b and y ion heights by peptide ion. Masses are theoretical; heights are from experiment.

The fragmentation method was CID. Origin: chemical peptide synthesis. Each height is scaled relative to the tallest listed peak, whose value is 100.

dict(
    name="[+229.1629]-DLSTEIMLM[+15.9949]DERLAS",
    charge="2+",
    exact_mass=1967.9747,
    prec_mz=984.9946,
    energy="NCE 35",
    ms2={345.1971: (18, "b1"), 446.2722: (12, "y4"), 458.2812: (11, "b2"), 541.2545: (2, "y9++"), 545.3132: (11, "b3"), 575.3148: (91, "y5"), 597.7965: (1, "y10++"), 646.3609: (6, "b4"), 662.3178: (1, "y11++"), 690.3417: (8, "y6"), 712.8416: (8, "y12++"), 756.3577: (2, "y13++"), 775.4035: (36, "b5"), 812.8997: (5, "y14++"), 837.3771: (13, "y7"), 840.4127: (18, "b12++"), 888.4876: (45, "b6"), 896.9548: (23, "b13++"), 932.4733: (100, "b14++"), 950.4612: (6, "y8"), 1019.5281: (28, "b7"), 1081.5016: (12, "y9"), 1132.6122: (26, "b8"), 1194.5857: (12, "y10"), 1279.6476: (5, "b9"), 1323.6283: (3, "y11"), 1394.6744: (43, "b10"), 1424.6760: (5, "y12"), 1511.7080: (8, "y13"), 1523.7170: (4, "b11"), 1624.7921: (11, "y14"), 1792.9022: (1, "b13")}
)

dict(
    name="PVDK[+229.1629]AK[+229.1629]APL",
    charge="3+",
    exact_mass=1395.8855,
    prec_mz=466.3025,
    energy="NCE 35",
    ms2={197.1284: (1, "b2"), 229.1547: (22, "y2"), 300.1918: (5, "y3"), 312.1554: (2, "b3"), 335.2103: (10, "b4++"), 370.7289: (4, "b5++"), 543.3760: (5, "y6++"), 549.3578: (25, "b6++"), 584.8763: (100, "b7++"), 600.8895: (17, "y7++"), 650.4236: (2, "y8++"), 657.4497: (2, "y4"), 728.4868: (2, "y5")}
)

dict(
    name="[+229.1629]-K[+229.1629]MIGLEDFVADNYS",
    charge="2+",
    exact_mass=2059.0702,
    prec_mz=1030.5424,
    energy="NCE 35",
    ms2={587.4281: (7, "b1"), 623.3675: (73, "b7++"), 696.9017: (47, "b8++"), 718.4686: (6, "b2"), 746.4359: (34, "b9++"), 781.9545: (18, "b10++"), 815.3570: (2, "y7"), 831.5527: (11, "b3"), 839.4680: (100, "b11++"), 888.5741: (9, "b4"), 896.4894: (43, "b12++"), 978.0211: (67, "b13++"), 1001.6582: (7, "b5"), 1130.7008: (9, "b6"), 1245.7277: (23, "b7"), 1392.7961: (9, "b8"), 1491.8645: (13, "b9"), 1562.9016: (4, "b10"), 1677.9286: (2, "b11")}
)

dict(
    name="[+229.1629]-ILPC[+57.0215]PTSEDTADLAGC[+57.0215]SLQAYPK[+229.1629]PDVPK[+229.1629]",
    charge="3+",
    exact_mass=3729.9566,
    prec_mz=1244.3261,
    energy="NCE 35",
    ms2={376.2757: (50, "y1"), 456.3383: (78, "b2"), 473.3285: (69, "y2"), 553.3911: (6, "b3"), 571.3709: (11, "y6++"), 572.3969: (81, "y3"), 619.8973: (53, "y7++"), 687.4238: (8, "y4"), 701.4290: (36, "y8++"), 713.4218: (42, "b4"), 736.9475: (11, "y9++"), 784.4766: (100, "y5"), 857.5188: (22, "y11++"), 911.5222: (14, "b6"), 981.0502: (6, "y13++"), 998.5542: (25, "b7"), 1045.0795: (11, "y15++"), 1101.6215: (36, "y16++"), 1127.5968: (8, "b8"), 1141.7345: (8, "y6"), 1159.1350: (28, "y17++"), 1194.6536: (22, "y18++"), 1302.6908: (31, "y20++"), 1401.8506: (33, "y8"), 1414.7085: (17, "b11"), 1461.2520: (17, "y23++"), 1472.8877: (17, "y9"), 1474.2509: (14, "b23++"), 1509.7783: (14, "y24++"), 1529.7355: (50, "b12"), 1600.9463: (6, "y10"), 1629.8250: (8, "b26++"), 1638.3201: (36, "y26++"), 1642.8196: (28, "b13"), 1714.0304: (28, "y11"), 1770.8782: (8, "b15"), 1930.9088: (3, "b16")}
)

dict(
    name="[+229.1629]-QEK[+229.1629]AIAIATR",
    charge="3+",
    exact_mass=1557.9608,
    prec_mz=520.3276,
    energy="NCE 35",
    ms2={175.1190: (14, "y1"), 230.6475: (20, "y4++"), 276.1666: (2, "y2"), 347.2037: (4, "y3"), 358.2288: (10, "b1"), 422.7683: (20, "b3++"), 458.2868: (57, "b4++"), 460.2878: (8, "y4"), 487.2714: (21, "b2"), 531.3250: (15, "y5"), 536.8557: (29, "y8++"), 550.3474: (100, "b6++"), 601.3770: (27, "y9++"), 606.8895: (74, "b7++"), 642.4080: (68, "b8++"), 644.4090: (12, "y6"), 692.9318: (51, "b9++"), 715.4461: (12, "y7"), 915.5664: (2, "b4")}
)

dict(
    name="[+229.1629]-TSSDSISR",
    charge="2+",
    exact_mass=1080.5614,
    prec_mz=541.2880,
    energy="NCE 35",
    ms2={175.1190: (7, "y1"), 262.1510: (1, "y2"), 331.2179: (6, "b1"), 375.2350: (2, "y3"), 418.2499: (2, "b2"), 462.2671: (100, "y4"), 505.2820: (3, "b3"), 577.2940: (2, "y5"), 620.3089: (97, "b4"), 664.3260: (2, "y6"), 707.3409: (13, "b5"), 751.3581: (10, "y7"), 820.4250: (16, "b6"), 907.4570: (13, "b7")}
)

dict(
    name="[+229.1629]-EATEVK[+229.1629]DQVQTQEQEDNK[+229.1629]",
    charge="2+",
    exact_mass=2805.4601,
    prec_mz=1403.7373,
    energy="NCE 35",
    ms2={490.3187: (21, "y2"), 605.3456: (7, "y3"), 660.3402: (10, "b4"), 734.3882: (5, "y4"), 759.4086: (5, "b5"), 793.9431: (2, "b10++"), 844.4670: (6, "b11++"), 845.9077: (3, "y12++"), 862.4468: (4, "y5"), 973.0176: (4, "b13++"), 991.4894: (12, "y6"), 1024.5366: (9, "y13++"), 1037.0469: (1, "b14++"), 1074.0708: (12, "y14++"), 1101.5681: (13, "b15++"), 1116.6665: (17, "b6"), 1119.5480: (8, "y7"), 1138.5922: (2, "y15++"), 1159.0817: (19, "b16++"), 1189.1160: (3, "y16++"), 1216.1030: (15, "b17++"), 1220.5956: (18, "y8"), 1224.6345: (27, "y17++"), 1231.6935: (100, "b7"), 1348.6542: (12, "y9"), 1359.7521: (32, "b8"), 1447.7227: (9, "y10"), 1458.8204: (15, "b9"), 1575.7812: (54, "y11"), 1586.8790: (19, "b10"), 1687.9266: (6, "b11"), 1690.8081: (25, "y12"), 1815.9852: (10, "b12"), 1945.0278: (17, "b13")}
)

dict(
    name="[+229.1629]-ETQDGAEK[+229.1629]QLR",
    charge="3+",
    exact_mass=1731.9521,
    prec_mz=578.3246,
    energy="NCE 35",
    ms2={175.1190: (5, "y1"), 288.2030: (2, "y2"), 359.2128: (5, "b1"), 387.2634: (17, "y4++"), 416.2616: (3, "y3"), 451.7847: (2, "y5++"), 460.2605: (3, "b2"), 487.3032: (3, "y6++"), 515.8140: (100, "y7++"), 573.3275: (4, "y8++"), 588.3190: (3, "b3"), 637.3568: (2, "y9++"), 659.3562: (9, "b8++"), 687.8806: (8, "y10++"), 703.3460: (61, "b4"), 723.3854: (21, "b9++"), 760.3675: (3, "b5"), 773.5195: (1, "y4"), 779.9275: (24, "b10++"), 831.4046: (2, "b6"), 960.4471: (4, "b7"), 1030.6206: (1, "y7")}
)

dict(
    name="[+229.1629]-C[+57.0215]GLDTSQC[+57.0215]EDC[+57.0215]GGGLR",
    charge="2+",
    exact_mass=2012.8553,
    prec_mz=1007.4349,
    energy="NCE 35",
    ms2={345.2245: (2, "y3"), 390.2009: (11, "b1"), 402.2459: (1, "y4"), 447.2223: (7, "b2"), 459.2674: (3, "y5"), 560.3064: (13, "b3"), 619.2980: (90, "y6"), 670.2719: (2, "y12++"), 675.3333: (100, "b4"), 734.3250: (16, "y7"), 776.3810: (12, "b5"), 784.3274: (5, "y14++"), 863.3676: (15, "y8"), 991.4716: (12, "b7"), 1023.3983: (6, "y9"), 1151.4568: (14, "y10"), 1238.4889: (11, "y11"), 1280.5448: (11, "b9"), 1339.5365: (90, "y12"), 1395.5718: (67, "b10"), 1454.5635: (15, "y13"), 1555.6024: (4, "b11"), 1567.6476: (3, "y14"), 1612.6239: (3, "b12"), 1624.6689: (11, "y15"), 1669.6454: (2, "b13"), 1726.6669: (3, "b14"), 1839.7509: (9, "b15")}
)

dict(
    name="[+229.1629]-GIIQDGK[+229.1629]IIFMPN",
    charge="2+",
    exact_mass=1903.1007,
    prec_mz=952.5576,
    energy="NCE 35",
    ms2={400.2757: (3, "b2"), 513.3598: (2, "b3"), 585.8660: (6, "b7++"), 641.4184: (3, "b4"), 642.4080: (13, "b8++"), 698.9500: (19, "b9++"), 756.4453: (23, "b5"), 772.4843: (45, "b10++"), 813.4668: (1, "b6"), 838.0045: (100, "b11++"), 886.5309: (9, "b12++"), 1148.6699: (9, "y8"), 1170.7247: (1, "b7"), 1283.8087: (2, "b8"), 1396.8928: (3, "b9"), 1543.9612: (2, "b10"), 1675.0017: (3, "b11")}
)

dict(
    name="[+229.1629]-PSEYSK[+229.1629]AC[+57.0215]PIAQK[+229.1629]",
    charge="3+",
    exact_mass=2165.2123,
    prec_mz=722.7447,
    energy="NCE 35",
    ms2={376.2757: (15, "y1"), 393.2578: (2, "y5++"), 473.2731: (3, "y6++"), 504.3343: (7, "y2"), 508.7917: (5, "y7++"), 543.2976: (9, "b3"), 575.3714: (22, "y3"), 611.3476: (13, "b7++"), 687.4206: (25, "y8++"), 688.4555: (8, "y4"), 691.3629: (100, "b8++"), 706.3609: (14, "b4"), 730.9366: (2, "y9++"), 739.8893: (6, "b9++"), 785.5082: (27, "y5"), 793.3929: (4, "b5"), 796.4313: (14, "b10++"), 812.4683: (14, "y10++"), 831.9499: (9, "b11++"), 876.9896: (4, "y11++"), 895.9792: (6, "b12++"), 920.5056: (5, "y12++"), 945.5389: (7, "y6"), 1016.5760: (4, "y7"), 1150.6509: (1, "b6"), 1381.7186: (2, "b8")}
)

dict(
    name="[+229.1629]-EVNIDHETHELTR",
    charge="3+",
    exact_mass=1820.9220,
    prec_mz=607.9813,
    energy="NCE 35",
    ms2={175.1190: (4, "y1"), 259.6503: (2, "y4++"), 276.1666: (3, "y2"), 328.1797: (5, "y5++"), 359.2128: (4, "b1"), 378.7036: (4, "y6++"), 389.2507: (12, "y3"), 443.2249: (6, "y7++"), 458.2812: (6, "b2"), 469.2507: (51, "b6++"), 511.7543: (87, "y8++"), 518.2933: (18, "y4"), 533.7720: (36, "b7++"), 569.2678: (13, "y9++"), 572.3242: (35, "b3"), 584.2958: (33, "b8++"), 625.8098: (5, "y10++"), 652.8253: (9, "b9++"), 655.3522: (37, "y5"), 682.8313: (3, "y11++"), 685.4082: (11, "b4"), 717.3466: (31, "b10++"), 732.3655: (6, "y12++"), 756.3999: (69, "y6"), 773.8886: (12, "b11++"), 800.4351: (100, "b5"), 824.4124: (38, "b12++"), 885.4424: (32, "y7"), 937.4941: (4, "b6"), 1022.5014: (6, "y8"), 1066.5366: (3, "b7"), 1137.5283: (2, "y9")}
)

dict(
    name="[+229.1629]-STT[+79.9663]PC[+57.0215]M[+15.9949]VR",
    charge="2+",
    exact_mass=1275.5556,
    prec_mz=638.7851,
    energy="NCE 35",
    ms2={274.1874: (2, "y2"), 317.2022: (1, "b1"), 418.2499: (2, "b2"), 421.2228: (2, "y3"), 581.2534: (51, "y4"), 599.2639: (54, "b3"), 678.3062: (100, "y5"), 1003.3828: (2, "b6"), 1102.4512: (3, "b7")}
)

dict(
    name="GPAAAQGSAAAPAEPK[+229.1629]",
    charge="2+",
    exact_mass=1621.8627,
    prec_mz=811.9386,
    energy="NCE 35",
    ms2={368.1928: (2, "b5"), 376.2757: (2, "y1"), 473.3285: (31, "y2"), 496.2514: (3, "b6"), 553.2729: (2, "b7"), 602.3711: (3, "y3"), 628.3458: (3, "y11++"), 640.3049: (2, "b8"), 663.8644: (2, "y12++"), 673.4082: (2, "y4"), 699.3829: (1, "y13++"), 711.3420: (6, "b9"), 770.4610: (100, "y5"), 782.3792: (13, "b10"), 783.4279: (6, "y15++"), 841.4981: (30, "y6"), 853.4163: (34, "b11"), 912.5352: (22, "y7"), 983.5723: (9, "y8"), 1021.5061: (2, "b13"), 1070.6044: (5, "y9"), 1127.6259: (12, "y10"), 1150.5487: (13, "b14"), 1255.6843: (3, "y11")}
)